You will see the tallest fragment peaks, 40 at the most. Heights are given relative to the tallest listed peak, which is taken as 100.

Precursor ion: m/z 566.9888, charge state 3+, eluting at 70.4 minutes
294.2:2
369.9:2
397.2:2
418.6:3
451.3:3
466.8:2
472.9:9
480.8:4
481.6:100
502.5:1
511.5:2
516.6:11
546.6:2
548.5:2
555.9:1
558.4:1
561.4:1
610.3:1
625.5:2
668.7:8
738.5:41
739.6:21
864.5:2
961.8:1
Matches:
1) (tmtpro)-ASFQPPVCNK(tmtpro) | firm
Mods: a TMTpro tag on the N-terminus and a TMTpro tag on K10
Precursor mass error: +1.5 ppm
Bonds covered: 4 of 9
Protein match: 3-hydroxyanthranilate 3,4-dioxygenase (Haao, Q78JT3)
Residues: 16-25
Species: Mus musculus
Neutral mass: 1697.945 Da
Interpreted peaks: 418.6: b5²⁺, 451.3: y1, 472.9: y6-NH3²⁺, 481.6: y6²⁺, 516.6: b7²⁺, 668.7: y3, 738.5: b4, 739.6: b4 M+1, 864.5: y5

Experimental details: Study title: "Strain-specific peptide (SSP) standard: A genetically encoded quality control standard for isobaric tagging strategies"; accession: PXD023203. This sample is of Mus musculus origin. Recorded for this sample: material: liver; mixed channels: liver from 8 mouse strains (129S1/SvImJ, A/J, C57BL/6J, CAST/EiJ, NOD/ShiLtJ, NZO/HlLtJ, PWK/PhJ, WSB/EiJ). The proteins underwent trypsin digestion. Data were collected with CID fragmentation on Orbitrap Eclipse. Expect fragment mass errors of up to 0.5 m/z.